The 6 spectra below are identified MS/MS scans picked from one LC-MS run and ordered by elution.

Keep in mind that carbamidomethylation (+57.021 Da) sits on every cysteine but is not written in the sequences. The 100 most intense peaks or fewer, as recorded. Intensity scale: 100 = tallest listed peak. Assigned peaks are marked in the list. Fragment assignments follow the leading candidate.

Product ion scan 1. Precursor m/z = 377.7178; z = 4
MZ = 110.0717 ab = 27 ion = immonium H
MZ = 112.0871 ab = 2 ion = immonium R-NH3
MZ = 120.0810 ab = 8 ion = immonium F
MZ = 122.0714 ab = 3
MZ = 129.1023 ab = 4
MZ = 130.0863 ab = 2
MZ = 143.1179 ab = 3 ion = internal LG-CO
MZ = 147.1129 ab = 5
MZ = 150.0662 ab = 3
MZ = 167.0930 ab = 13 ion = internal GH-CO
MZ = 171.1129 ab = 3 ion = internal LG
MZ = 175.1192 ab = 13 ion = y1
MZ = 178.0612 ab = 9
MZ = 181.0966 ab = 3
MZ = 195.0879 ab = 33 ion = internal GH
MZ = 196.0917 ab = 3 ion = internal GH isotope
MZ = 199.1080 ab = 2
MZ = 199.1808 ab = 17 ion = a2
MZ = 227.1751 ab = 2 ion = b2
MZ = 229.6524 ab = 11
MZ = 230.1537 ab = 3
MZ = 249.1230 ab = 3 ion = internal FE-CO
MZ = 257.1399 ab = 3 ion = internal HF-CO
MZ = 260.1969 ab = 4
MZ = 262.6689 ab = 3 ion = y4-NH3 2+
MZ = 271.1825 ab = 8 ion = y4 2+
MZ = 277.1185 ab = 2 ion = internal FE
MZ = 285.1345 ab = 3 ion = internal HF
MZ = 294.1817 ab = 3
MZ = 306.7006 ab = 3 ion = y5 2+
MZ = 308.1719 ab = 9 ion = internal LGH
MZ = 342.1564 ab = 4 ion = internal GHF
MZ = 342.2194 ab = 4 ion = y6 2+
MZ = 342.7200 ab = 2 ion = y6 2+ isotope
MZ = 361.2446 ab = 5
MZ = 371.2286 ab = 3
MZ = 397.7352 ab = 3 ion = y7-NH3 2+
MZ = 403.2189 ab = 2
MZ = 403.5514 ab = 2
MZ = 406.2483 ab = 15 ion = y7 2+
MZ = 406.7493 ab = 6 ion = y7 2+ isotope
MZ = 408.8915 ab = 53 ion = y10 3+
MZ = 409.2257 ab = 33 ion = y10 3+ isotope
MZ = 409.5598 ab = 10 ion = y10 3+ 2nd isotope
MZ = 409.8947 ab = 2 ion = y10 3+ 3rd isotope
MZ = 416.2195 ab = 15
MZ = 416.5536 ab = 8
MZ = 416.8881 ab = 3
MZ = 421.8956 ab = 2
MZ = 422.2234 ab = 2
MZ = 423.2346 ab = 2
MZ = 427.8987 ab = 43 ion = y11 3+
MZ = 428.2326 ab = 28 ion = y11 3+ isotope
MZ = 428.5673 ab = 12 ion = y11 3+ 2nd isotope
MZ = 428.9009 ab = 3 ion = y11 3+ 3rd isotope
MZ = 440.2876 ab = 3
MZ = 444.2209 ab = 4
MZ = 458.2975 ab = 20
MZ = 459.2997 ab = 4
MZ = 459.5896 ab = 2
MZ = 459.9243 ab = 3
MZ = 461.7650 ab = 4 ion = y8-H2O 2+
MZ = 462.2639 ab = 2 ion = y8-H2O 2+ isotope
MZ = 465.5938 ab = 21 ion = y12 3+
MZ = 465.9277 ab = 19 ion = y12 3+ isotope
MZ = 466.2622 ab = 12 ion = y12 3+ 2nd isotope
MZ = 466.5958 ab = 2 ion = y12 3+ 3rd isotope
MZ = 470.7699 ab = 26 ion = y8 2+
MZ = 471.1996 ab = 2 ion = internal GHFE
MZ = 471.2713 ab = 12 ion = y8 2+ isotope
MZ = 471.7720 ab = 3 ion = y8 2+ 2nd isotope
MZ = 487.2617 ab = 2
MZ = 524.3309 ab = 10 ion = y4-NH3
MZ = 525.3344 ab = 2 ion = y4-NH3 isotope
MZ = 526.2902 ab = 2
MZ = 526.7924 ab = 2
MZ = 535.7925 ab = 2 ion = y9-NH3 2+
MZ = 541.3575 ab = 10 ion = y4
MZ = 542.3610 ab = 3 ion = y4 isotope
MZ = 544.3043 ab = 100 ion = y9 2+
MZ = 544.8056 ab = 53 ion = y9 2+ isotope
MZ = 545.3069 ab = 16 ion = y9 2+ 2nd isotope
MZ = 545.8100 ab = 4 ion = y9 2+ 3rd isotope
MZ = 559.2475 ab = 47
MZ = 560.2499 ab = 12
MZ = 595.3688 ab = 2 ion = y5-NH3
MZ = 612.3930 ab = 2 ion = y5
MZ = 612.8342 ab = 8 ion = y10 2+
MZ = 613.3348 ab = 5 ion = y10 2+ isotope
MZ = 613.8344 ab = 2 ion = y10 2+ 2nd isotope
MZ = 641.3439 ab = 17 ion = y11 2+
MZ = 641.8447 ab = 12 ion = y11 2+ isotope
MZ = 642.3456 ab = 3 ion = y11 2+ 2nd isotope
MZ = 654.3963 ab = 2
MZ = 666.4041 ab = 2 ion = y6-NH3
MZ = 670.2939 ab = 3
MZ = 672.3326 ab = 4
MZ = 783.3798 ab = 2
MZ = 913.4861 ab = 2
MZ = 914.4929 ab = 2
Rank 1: LLGHFEQAAPLRR (0.99)
Likely co-fragmented peptide: DRTADIPTLK [z=3] - 147.1129: y1, 260.1969: y2, 361.2446: y3, 444.2209: b4, 458.2975: y4, 559.2475: b5, 672.3326: b6

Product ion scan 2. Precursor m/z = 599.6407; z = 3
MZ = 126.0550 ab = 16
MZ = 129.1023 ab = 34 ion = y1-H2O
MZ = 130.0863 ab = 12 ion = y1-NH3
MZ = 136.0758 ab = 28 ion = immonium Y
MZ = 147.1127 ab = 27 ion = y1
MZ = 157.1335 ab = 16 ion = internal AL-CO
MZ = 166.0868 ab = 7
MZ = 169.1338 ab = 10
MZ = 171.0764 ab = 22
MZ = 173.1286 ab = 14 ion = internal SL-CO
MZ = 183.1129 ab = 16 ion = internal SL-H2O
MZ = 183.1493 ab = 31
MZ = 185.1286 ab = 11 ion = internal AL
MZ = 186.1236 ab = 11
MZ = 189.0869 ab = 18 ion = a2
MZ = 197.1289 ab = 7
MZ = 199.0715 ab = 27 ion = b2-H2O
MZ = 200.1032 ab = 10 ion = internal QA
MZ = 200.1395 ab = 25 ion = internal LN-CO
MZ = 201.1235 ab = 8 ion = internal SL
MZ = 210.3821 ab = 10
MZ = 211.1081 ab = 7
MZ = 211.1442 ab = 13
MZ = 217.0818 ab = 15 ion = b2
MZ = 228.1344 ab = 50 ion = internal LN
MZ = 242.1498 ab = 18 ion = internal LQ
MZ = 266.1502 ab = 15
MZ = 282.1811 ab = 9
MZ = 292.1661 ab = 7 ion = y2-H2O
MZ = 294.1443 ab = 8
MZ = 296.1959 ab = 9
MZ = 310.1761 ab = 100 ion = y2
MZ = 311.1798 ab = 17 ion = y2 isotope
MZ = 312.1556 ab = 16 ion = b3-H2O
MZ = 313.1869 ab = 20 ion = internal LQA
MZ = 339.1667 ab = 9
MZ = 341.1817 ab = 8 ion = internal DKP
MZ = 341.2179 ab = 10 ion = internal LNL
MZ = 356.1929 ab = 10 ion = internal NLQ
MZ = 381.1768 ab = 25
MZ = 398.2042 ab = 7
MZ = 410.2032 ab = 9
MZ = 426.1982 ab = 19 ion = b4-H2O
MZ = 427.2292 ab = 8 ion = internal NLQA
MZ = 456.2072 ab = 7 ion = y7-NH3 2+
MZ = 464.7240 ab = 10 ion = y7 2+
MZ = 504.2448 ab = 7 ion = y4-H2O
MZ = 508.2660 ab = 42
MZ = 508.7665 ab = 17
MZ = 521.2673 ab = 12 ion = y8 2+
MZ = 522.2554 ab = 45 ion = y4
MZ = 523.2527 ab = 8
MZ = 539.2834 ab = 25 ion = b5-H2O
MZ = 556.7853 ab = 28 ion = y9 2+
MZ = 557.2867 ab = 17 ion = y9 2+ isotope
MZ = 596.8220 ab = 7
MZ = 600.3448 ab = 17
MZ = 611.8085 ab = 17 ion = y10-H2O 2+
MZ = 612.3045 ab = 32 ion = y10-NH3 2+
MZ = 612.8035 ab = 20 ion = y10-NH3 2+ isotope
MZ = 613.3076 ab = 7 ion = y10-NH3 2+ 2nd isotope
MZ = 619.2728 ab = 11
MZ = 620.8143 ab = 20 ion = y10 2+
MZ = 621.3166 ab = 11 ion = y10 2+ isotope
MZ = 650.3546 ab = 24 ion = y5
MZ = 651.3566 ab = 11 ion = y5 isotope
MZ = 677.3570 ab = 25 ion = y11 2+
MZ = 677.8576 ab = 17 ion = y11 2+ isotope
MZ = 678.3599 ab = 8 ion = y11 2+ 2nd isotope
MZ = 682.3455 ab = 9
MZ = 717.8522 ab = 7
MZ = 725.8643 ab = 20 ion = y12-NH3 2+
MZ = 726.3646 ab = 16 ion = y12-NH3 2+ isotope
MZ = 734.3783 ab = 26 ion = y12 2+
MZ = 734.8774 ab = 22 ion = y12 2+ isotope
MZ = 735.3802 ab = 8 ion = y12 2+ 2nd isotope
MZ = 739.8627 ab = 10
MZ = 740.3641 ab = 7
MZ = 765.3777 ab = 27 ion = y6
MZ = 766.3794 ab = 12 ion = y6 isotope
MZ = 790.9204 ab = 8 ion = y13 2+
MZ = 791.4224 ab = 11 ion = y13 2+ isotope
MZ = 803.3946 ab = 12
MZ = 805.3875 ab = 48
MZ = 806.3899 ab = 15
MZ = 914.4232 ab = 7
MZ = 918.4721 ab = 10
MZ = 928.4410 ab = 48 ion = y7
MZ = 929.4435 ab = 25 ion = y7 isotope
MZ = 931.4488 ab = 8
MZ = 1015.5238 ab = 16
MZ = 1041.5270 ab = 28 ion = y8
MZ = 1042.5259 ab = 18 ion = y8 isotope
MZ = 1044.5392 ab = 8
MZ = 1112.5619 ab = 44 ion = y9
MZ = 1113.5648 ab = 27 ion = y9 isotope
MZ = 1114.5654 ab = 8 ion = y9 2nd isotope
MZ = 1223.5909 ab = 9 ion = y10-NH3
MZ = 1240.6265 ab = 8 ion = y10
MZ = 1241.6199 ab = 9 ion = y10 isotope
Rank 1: ESLNLQALYDKPDYK (0.99)

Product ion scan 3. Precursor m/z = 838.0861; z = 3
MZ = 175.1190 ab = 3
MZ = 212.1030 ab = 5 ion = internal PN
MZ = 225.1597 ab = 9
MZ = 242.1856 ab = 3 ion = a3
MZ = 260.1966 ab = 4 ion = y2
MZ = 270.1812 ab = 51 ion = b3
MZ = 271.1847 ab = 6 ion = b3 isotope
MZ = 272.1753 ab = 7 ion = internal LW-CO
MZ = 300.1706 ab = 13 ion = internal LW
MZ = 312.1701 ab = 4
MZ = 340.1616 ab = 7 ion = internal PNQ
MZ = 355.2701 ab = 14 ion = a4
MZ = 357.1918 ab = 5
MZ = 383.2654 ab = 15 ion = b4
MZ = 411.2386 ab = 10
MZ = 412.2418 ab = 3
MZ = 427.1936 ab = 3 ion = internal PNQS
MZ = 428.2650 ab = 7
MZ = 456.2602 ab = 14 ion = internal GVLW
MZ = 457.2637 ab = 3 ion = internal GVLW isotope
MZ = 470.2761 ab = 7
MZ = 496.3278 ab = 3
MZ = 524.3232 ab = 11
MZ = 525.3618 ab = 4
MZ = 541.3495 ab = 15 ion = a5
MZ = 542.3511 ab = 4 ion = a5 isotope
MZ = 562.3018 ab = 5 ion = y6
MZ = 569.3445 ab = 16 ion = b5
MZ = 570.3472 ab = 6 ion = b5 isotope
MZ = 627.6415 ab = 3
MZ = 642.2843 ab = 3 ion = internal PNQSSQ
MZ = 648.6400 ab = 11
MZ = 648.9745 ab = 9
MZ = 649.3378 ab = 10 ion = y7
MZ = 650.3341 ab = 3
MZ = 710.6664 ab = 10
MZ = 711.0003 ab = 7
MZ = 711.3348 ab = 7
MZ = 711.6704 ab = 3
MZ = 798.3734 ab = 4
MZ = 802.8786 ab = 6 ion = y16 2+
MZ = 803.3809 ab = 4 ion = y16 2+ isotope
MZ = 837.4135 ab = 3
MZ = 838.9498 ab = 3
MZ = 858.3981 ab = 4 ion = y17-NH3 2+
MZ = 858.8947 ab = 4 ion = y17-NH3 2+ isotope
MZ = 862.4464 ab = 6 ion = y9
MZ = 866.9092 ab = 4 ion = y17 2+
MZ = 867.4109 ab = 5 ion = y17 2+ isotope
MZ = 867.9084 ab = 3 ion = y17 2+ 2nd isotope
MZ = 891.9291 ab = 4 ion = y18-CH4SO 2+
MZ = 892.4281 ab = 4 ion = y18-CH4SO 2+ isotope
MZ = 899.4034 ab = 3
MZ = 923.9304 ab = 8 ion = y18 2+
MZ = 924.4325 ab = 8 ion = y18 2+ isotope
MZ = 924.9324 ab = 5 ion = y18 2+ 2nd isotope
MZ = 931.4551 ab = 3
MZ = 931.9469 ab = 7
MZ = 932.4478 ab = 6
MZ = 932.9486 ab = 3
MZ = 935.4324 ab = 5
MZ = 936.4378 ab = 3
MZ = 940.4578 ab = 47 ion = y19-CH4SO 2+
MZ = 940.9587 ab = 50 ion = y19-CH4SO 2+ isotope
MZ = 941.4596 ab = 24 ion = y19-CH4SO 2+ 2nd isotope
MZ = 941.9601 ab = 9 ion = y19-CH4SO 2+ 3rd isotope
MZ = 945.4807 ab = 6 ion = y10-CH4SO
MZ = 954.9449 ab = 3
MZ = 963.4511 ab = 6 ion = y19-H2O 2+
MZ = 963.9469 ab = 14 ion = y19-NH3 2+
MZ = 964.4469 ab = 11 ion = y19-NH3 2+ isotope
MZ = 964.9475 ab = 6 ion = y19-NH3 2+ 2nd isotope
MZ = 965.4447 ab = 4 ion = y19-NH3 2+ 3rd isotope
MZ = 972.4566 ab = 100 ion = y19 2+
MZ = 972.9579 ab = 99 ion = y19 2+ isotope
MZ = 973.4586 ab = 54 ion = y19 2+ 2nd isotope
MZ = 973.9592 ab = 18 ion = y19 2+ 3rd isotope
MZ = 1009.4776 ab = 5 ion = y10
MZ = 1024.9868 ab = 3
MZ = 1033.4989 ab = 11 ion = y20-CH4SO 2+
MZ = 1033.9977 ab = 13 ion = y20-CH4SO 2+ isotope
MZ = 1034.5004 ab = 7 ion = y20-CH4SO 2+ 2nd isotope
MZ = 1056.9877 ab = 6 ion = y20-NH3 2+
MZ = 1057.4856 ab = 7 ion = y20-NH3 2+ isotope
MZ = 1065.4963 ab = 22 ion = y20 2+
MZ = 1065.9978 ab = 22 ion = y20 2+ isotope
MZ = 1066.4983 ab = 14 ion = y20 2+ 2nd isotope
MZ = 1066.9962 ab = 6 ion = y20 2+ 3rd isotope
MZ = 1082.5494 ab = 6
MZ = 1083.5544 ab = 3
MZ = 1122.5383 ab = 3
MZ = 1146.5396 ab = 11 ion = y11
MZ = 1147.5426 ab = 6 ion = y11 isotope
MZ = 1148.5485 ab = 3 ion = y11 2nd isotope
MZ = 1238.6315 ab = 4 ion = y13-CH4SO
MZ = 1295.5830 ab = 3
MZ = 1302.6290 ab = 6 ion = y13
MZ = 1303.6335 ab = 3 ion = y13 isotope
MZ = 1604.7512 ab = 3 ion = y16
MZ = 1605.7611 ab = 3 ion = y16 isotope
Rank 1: LGVLWPNQSSQGVHM(+15.99)NVSGGGMLK (0.99)

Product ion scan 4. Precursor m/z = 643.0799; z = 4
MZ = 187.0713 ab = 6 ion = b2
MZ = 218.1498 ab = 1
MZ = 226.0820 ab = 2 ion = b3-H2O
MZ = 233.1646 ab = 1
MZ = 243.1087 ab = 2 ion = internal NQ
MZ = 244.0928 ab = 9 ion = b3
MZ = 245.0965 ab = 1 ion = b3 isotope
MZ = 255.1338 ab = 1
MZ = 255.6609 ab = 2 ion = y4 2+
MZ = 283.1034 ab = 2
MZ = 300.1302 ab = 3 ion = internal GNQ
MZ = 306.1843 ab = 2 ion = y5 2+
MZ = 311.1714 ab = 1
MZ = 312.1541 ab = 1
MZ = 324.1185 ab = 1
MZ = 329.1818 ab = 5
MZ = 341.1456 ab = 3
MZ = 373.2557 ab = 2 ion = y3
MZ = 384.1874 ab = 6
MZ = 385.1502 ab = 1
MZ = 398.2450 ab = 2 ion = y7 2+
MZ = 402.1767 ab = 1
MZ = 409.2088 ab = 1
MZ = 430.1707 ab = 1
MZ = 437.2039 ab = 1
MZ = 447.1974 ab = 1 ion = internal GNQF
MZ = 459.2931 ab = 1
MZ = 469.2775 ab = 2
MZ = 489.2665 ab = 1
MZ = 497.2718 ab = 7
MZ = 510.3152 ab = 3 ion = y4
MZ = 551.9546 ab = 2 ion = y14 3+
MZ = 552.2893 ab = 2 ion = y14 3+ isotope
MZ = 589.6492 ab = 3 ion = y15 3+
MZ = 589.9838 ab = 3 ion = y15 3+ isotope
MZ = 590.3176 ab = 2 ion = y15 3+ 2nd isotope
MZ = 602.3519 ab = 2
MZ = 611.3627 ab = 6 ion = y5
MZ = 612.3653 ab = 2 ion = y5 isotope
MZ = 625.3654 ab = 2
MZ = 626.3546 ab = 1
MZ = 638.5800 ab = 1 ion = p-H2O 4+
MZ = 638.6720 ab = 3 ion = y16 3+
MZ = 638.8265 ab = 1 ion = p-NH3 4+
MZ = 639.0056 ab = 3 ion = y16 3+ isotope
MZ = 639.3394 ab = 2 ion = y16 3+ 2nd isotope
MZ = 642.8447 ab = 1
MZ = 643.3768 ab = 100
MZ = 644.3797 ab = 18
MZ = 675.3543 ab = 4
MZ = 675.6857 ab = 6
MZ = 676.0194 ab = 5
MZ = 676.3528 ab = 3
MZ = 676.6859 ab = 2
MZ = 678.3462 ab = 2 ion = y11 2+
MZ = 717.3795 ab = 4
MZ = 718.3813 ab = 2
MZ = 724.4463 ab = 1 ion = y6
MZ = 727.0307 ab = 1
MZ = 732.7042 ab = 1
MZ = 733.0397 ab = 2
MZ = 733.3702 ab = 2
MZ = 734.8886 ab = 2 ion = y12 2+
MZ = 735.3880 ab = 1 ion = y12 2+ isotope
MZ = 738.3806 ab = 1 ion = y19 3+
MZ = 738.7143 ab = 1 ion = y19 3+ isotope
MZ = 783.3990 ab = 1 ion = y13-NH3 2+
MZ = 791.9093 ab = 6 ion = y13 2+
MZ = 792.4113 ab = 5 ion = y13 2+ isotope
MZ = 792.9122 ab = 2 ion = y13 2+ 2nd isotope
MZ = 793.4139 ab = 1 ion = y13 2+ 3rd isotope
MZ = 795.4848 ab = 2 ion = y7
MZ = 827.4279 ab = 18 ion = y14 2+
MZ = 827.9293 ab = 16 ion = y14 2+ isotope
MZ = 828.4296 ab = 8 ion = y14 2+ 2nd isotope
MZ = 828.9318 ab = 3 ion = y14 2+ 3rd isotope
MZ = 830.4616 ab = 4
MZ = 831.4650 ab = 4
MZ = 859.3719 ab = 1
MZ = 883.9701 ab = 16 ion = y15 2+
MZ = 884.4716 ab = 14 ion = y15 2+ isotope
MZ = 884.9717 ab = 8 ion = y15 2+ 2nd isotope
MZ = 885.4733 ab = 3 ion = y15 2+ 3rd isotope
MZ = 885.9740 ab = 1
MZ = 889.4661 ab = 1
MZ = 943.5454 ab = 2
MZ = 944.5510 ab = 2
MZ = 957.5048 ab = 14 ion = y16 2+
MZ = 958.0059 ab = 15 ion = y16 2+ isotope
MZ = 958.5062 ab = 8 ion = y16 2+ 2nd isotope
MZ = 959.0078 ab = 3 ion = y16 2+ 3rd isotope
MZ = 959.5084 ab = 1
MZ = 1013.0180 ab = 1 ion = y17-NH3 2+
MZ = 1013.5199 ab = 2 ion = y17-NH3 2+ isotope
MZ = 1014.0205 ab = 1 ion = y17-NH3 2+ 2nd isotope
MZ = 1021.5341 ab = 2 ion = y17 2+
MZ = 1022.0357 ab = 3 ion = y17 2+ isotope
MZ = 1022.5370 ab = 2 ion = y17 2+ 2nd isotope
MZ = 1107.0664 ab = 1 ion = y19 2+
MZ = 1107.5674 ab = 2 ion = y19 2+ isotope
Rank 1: GEGLGNQFLANIRECDAITHVVR (0.99)

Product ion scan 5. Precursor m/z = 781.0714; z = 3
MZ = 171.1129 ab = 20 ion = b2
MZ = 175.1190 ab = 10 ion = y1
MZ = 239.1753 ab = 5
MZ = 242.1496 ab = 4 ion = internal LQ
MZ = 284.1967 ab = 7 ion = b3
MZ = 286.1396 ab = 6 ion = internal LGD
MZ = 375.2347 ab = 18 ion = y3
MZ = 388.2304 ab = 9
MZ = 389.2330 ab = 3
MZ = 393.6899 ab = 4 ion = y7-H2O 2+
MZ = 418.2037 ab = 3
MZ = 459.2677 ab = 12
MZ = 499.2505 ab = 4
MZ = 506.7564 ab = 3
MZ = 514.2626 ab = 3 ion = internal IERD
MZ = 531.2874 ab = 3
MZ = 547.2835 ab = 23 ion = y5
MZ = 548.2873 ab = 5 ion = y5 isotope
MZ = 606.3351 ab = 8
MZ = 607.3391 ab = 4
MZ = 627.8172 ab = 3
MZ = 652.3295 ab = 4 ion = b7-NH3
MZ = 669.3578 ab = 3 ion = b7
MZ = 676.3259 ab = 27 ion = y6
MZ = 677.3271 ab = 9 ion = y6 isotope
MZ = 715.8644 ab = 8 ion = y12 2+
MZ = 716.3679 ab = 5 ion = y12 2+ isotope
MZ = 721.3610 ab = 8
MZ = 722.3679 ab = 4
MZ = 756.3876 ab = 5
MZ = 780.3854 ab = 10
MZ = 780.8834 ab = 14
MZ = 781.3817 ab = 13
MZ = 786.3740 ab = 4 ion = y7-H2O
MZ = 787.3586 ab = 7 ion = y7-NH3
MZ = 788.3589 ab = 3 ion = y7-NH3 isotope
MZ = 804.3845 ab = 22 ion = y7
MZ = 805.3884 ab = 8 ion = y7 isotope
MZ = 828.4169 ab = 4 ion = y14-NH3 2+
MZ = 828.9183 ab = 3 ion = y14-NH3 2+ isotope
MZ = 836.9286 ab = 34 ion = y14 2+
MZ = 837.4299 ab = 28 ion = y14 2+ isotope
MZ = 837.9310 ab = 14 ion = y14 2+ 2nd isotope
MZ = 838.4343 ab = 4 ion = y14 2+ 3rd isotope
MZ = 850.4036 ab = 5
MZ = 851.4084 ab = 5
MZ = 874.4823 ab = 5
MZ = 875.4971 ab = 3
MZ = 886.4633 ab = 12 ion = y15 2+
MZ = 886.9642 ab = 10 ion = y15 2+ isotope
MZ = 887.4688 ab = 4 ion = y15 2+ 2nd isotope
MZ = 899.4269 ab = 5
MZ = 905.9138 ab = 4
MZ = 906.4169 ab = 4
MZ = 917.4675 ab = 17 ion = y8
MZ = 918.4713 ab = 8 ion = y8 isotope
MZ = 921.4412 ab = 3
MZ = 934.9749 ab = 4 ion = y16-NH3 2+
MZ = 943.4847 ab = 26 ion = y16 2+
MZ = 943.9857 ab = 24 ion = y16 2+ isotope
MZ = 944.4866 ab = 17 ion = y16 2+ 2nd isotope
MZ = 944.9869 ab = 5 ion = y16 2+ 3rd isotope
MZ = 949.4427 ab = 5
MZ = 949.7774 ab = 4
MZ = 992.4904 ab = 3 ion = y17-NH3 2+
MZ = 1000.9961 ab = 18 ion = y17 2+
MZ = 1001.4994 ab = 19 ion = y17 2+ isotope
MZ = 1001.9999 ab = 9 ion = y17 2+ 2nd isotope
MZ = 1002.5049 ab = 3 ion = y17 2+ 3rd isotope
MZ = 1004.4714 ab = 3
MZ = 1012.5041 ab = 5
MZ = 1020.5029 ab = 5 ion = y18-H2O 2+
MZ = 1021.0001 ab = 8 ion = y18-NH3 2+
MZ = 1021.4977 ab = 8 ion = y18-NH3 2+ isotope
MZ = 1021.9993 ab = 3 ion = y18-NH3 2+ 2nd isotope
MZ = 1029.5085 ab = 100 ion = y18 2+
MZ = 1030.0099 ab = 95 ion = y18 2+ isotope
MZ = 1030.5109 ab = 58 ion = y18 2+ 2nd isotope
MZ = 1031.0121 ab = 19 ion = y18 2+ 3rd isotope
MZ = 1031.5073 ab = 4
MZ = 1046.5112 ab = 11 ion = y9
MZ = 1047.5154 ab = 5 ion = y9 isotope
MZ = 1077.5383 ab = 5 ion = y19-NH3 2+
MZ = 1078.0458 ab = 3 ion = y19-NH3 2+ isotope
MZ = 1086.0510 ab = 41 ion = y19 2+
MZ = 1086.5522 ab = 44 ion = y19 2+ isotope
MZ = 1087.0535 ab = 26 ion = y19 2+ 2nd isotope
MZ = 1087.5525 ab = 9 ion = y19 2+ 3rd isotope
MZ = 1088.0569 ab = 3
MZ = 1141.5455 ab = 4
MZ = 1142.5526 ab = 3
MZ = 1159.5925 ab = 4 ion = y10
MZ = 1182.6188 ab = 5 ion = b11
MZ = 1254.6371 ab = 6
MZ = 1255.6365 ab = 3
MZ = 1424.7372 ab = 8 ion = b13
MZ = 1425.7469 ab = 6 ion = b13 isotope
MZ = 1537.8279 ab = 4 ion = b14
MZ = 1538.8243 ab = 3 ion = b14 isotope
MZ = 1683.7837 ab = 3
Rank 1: GLLGDNVIERDLELQEGDSLR (0.99)
Likely co-fragmented peptide: ASTDPFVHQFVHAEADGPVPFHYAGPSLAEDFAGGVR [z=5] - 388.2304: y4, 459.2677: y5, 606.3351: y6, 721.3610: y7, 850.4036: y8, 921.4412: y9

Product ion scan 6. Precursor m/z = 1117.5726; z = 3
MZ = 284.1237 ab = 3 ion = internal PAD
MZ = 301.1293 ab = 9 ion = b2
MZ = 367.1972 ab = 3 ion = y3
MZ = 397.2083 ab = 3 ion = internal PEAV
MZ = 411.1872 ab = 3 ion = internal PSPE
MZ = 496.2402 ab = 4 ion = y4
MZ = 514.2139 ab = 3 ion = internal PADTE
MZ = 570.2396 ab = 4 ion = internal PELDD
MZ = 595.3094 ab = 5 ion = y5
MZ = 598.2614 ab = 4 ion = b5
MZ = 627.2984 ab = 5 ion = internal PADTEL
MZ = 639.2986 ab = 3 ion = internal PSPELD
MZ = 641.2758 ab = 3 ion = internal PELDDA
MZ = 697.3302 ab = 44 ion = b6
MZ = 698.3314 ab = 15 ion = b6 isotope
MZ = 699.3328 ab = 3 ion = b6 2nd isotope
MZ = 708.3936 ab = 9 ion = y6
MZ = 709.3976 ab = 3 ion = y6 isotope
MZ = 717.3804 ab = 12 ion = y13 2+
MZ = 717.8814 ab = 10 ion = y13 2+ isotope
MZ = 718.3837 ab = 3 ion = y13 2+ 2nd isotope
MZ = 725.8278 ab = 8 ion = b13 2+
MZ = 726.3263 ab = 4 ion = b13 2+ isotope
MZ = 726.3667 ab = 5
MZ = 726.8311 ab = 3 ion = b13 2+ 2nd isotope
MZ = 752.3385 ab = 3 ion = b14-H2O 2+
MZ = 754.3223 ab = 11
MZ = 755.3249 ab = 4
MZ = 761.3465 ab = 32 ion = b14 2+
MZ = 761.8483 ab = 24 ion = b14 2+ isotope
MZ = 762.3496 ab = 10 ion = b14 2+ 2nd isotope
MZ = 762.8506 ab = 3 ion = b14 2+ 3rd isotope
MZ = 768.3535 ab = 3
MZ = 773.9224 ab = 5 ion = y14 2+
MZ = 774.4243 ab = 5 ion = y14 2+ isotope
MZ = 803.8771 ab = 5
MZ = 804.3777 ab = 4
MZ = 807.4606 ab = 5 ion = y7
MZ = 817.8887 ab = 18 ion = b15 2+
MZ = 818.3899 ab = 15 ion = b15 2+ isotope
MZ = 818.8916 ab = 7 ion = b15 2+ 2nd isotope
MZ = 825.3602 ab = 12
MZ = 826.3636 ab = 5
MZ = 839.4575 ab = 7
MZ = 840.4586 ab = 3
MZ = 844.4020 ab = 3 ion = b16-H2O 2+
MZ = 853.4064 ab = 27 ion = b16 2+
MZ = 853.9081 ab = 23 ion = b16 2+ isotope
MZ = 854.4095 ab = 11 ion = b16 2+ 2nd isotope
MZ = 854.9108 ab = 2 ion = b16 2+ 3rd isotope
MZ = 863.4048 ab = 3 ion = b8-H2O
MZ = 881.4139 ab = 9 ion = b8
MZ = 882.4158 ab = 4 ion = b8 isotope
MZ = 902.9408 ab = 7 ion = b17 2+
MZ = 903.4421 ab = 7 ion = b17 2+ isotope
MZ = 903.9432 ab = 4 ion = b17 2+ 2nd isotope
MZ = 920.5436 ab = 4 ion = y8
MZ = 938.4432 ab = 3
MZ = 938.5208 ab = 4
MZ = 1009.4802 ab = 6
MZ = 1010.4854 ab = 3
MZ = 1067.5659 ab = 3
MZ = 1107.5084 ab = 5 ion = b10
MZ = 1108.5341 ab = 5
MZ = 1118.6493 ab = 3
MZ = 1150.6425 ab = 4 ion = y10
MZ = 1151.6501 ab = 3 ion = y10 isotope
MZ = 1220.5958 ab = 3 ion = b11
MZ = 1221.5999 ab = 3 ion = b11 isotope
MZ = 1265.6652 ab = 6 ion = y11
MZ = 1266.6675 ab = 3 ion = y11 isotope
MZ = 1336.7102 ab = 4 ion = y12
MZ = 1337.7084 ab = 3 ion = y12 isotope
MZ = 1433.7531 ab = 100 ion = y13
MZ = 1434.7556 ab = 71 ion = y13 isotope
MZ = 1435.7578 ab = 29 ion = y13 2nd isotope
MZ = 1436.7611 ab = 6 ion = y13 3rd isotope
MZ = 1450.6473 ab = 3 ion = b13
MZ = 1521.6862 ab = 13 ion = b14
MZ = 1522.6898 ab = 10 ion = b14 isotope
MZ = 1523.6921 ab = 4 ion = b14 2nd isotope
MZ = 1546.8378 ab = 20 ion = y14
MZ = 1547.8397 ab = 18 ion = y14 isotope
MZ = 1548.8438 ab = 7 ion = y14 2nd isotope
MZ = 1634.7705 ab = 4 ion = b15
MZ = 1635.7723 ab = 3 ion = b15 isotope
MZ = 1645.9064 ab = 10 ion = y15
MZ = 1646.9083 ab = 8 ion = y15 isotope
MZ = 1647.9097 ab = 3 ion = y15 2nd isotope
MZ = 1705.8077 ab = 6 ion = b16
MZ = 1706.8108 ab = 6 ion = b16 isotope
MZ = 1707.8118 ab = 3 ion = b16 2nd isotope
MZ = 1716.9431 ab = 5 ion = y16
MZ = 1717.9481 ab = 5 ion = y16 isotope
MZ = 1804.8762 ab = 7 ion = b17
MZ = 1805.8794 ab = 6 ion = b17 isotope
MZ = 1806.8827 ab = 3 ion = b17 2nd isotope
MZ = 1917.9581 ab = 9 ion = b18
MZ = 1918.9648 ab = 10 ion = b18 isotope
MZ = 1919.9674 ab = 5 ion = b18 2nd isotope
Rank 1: HYPEAVPSPELDDALAVLPADTELVLVEGYK (0.99)

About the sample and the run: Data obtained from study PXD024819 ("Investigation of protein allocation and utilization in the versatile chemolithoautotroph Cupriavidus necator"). The sample material stems from Cupriavidus necator H16. Recorded for this sample: strain: H16 (DSM 428); genome: GCA_000009285.2; material: whole cells; setting: chemostat steady state; medium: minimal medium, ammonium limitation (fructose carbon source); dilution rate: 0.20 per hour. The protease here was trypsin. The spectra come from Q Exactive HF, and fragmentation was by HCD.